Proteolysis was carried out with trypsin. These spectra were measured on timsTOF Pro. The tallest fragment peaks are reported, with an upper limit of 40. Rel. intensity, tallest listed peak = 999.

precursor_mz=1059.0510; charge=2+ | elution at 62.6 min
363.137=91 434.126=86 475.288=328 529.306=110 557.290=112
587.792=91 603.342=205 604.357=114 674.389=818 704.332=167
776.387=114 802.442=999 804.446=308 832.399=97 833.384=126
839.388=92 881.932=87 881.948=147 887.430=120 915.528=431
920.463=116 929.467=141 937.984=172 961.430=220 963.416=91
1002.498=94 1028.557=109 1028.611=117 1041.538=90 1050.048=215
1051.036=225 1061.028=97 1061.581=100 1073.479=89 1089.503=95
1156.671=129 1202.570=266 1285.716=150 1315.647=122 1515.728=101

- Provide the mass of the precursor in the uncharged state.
  Taking the proton mass 1.00728 off the m/z and then multiplying by 2 gives 2116.087 Da.

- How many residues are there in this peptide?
  The peptide is 18 residues long.

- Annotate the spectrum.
  y4 475.288
b5 557.290
y5 603.342
y6 674.389
b6 704.332
y7 802.442
b7 832.399
y8 915.528
y16-NH3++ 929.467
y16++ 937.984
b8 961.430
y17++ 1002.498
y9 1028.611
p-H2O++ 1050.048
b9 1089.503
y10 1156.671
b10 1202.570
y11 1285.716
b11 1315.647

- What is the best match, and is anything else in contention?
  {"LELNSM[Oxidation]QEQLIQAQNTLK": 0.99}

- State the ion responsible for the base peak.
  You are looking at y7 at m/z 802.442, which corresponds to the last 7 residues (QAQNTLK), charge 1+.

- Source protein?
  Early endosome antigen 1 (EEA1, Q15075), residues 931 to 948.

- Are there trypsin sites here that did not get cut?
  Zero.

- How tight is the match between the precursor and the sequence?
  Computed m/z 1059.0490, giving +1.9 ppm error.